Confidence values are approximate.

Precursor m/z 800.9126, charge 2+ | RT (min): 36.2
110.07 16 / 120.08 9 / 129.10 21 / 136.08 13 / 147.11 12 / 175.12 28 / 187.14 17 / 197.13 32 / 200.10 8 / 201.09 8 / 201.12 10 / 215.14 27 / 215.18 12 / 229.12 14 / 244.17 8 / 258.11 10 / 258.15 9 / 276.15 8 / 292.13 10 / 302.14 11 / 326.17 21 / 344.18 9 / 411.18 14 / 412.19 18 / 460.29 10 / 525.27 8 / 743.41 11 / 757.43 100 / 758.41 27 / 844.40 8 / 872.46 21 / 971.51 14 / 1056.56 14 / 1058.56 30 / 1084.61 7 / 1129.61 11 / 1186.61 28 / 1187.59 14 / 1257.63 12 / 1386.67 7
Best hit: LTEAGASVDPAELTAR
Chance of being right: 0.99
Mods: none
Elemental formula: C67H113N19O26
Precursor error: +0.1 ppm
Intensity explained: 63%
Bonds covered: 10 of 15
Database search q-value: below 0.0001
Source protein: Long-chain-fatty-acid--CoA ligase FadD15 (fadD15, O53521)
Position in protein: 159-174
Taxon: Mycobacterium tuberculosis
Measured neutral mass: 1599.811 Da
Explained peaks: 175.12 = y1, 187.14 = a2, 197.13 = b2-H2O, 200.10 = int AGA, 201.09 = int EA, 215.14 = b2, 258.11 = int EAG, 258.15 = int ASV, 326.17 = b3-H2O, 344.18 = b3, 460.29 = y4, 525.27 = b6-H2O, 757.43 = y7, 844.40 = b9, 872.46 = y8, 971.51 = y9, 1058.56 = y10, 1129.61 = y11, 1186.61 = y12, 1257.63 = y13, 1386.67 = y14

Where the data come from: The sample was sourced from Mycobacterium tuberculosis. Protease used: trypsin. Tandem mass spectra were obtained on Q Exactive.